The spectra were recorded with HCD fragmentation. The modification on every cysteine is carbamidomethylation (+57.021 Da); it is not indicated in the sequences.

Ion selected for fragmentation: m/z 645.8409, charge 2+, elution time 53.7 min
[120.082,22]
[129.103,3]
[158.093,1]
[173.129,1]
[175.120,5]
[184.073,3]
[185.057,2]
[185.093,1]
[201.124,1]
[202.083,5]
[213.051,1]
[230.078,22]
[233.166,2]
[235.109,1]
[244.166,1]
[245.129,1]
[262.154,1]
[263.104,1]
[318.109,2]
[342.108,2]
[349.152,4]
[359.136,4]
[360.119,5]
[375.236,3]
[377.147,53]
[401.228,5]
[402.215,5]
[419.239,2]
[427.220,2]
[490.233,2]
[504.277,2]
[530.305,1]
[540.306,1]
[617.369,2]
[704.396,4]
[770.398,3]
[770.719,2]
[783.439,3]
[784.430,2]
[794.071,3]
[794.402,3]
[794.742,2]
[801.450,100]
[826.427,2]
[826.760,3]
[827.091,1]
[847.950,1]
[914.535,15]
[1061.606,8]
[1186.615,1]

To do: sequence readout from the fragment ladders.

For the precursor at m/z 645.8409 in charge state 2+, the neutral mass is 1289.667 Da.

y fragments, read from the C-terminus, starting with one water and one proton (19.018):
y1 175.120: +156.102 = R
y2 262.154: +87.034 = S
y3 375.236: +113.082 = L/I
y4 504.277: +129.041 = E
y5 617.369: +113.092 = L/I
y6 704.396: +87.027 = S
y7 801.450: +97.054 = P
y8 914.535: +113.085 = L/I
y9 1061.606: +147.071 = F
From the final y ion to the full peptide (MH+): 229.07 = tentatively D + N, order unknown

b ladder (N-terminus first), start = proton (1.007):
b2 230.078: +229.071 = tentatively D + N, order unknown
b3 377.147: +147.069 = F
b4 490.233: +113.086 = L/I

Sequence with mass gaps: [229.071 Da]FLPSLELSR. L = Leu or Ile.

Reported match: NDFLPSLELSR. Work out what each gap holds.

Gap 229.071 -> ND (229.070)
Whole peptide: calculated 1289.662 Da, measured 1289.667.

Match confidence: high, 99%
Peak assignments: [(801.450, "y7"), (377.147, "b3"), (120.082, "Imm-F"), (230.078, "b2"), (914.535, "y8"), (1061.606, "y9"), (175.120, "y1"), (202.083, "a2"), (401.228, "y7²⁺"), (360.119, "b3-NH3"), (704.396, "y6"), (359.136, "b3-H2O"), (349.152, "a3"), (783.439, "y7-H2O"), (375.236, "y3"), (784.430, "y7-NH3"), (427.220, "internal PSLE"), (504.277, "y4"), (617.369, "y5"), (490.233, "b4"), (201.124, "internal SL"), (263.104, "internal DF"), (173.129, "internal SL-CO"), (235.109, "internal DF-CO"), (213.051, "b2-NH3"), (185.093, "internal PS"), (262.154, "y2"), (245.129, "y2-NH3"), (158.093, "y1-NH3"), (540.306, "internal PSLEL")]